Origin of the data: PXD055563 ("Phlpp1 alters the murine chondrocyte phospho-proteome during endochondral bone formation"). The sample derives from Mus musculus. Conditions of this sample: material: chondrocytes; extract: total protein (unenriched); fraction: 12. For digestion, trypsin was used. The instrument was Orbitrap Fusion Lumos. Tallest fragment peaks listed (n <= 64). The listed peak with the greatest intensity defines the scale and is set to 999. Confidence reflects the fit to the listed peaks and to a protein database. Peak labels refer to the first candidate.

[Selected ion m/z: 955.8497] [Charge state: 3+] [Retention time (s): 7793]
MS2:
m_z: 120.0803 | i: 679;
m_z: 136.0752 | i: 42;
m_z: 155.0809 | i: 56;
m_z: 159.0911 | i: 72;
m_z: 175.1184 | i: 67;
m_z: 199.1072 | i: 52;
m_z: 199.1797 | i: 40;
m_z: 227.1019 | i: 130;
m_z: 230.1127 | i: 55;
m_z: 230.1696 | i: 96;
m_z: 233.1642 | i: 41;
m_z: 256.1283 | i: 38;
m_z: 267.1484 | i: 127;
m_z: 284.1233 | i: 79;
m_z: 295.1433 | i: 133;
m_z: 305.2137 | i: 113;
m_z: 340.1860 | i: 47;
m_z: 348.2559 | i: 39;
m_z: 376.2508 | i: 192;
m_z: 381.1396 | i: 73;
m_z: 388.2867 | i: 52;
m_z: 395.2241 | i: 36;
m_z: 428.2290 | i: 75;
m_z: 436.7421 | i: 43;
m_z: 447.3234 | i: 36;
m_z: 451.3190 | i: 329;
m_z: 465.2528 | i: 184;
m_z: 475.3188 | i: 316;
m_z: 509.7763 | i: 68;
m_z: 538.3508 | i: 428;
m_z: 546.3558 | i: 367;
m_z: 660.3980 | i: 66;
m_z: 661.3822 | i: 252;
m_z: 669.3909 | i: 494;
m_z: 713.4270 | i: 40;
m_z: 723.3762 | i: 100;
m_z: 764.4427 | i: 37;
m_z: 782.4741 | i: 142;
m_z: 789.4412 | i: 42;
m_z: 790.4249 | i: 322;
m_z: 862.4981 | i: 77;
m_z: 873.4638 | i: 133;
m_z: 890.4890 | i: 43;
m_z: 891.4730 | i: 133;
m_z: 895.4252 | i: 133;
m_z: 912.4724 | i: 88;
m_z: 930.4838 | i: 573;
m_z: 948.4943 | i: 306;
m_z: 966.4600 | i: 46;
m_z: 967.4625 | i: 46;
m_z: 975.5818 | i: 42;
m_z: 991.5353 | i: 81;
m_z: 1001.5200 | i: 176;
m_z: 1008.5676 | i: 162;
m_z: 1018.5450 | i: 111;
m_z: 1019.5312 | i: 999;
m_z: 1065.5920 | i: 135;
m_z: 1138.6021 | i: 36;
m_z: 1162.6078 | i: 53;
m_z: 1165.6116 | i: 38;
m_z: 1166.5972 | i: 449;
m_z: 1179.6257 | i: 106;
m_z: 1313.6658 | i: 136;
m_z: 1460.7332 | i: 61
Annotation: 451.3190 [y1 +K[+304.2071]], 538.3508 [y2 +S], 669.3909 [y3 +M], 782.4741 [y4 +I], 1008.5676 [y6 +PE], 1065.5920 [y7 +G], 1179.6257 [y8 +N], 376.2508 [b1 +[+304.2071]-A], 475.3188 [b2 +V], 546.3558 [b3 +A], 661.3822 [b4 +N[+0.9840]], 790.4249 [b5 +E], 891.4730 [b6 +T], 948.4943 [b7 +G], 1019.5312 [b8 +A], 1166.5972 [b9 +F], 1313.6658 [b10 +F], 1460.7332 [b11 +F], 991.5353 [y6-NH3], 1162.6078 [y8-NH3], 873.4638 [b6-H2O], 930.4838 [b7-H2O], 1001.5200 [b8-H2O], 348.2559 [a1], 447.3234 [a2], 1138.6021 [a9], 155.0809 [internal GP], 199.1072 [internal PE-CO], 227.1019 [internal PE], 230.1127 [internal TGA], 267.1484 [internal FF-CO], 284.1233 [internal GPE], 295.1433 [internal FF], 340.1860 [internal PEI], 120.0803 [Imm-F], 305.2137 [cleaved tag]
Proposed peptide: [+304.2071]-AVAN[+0.9840]ETGAFFFLINGPEIMSK[+304.2071]
Confidence: highly likely
Alternatives: none
Calculated monoisotopic mass: 2864.5279 Da
Precursor mass error: -0.2 ppm
Matched intensity: 81%
Bond coverage: 18 of 20
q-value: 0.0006
Protein's organism: Mus musculus
Order not shown by the fragments: P16-E17